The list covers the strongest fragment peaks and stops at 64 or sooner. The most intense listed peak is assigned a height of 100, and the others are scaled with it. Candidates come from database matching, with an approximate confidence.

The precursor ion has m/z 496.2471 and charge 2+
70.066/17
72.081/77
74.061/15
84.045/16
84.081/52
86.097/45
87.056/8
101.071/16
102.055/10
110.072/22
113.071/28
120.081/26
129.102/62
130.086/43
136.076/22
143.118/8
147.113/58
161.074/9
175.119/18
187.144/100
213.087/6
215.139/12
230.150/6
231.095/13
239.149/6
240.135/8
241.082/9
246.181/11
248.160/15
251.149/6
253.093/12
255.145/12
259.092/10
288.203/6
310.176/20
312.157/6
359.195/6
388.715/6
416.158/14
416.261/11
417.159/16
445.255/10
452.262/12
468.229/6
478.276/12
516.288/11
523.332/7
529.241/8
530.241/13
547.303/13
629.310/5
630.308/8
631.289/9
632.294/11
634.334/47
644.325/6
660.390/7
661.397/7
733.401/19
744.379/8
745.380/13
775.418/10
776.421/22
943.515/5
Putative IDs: {"EEVSMQIR": "99%"}
PTMs: none
Formula: C40H70N12O15S
Theoretical neutral mass: 990.4804 Da
Mass error: -0.8 ppm
Share of listed intensity explained: 28%
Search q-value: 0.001
Species: Segatella baroniae
Peak identities:
72.081,imm. V
634.334,y5
86.097,imm. L/I
733.401,y6
175.119,y1
84.045,imm. E-H2O
101.071,imm. Q
231.095,a2
547.303,y4
416.261,y3
259.092,b2
102.055,a1
241.082,b2-H2O
288.203,y2

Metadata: This one is from Segatella baroniae B14. The sample: strain: B14; material: cells; medium: M2-B. The digesting enzyme was trypsin. Fragment spectra were generated by HCD and measured on Q Exactive HF.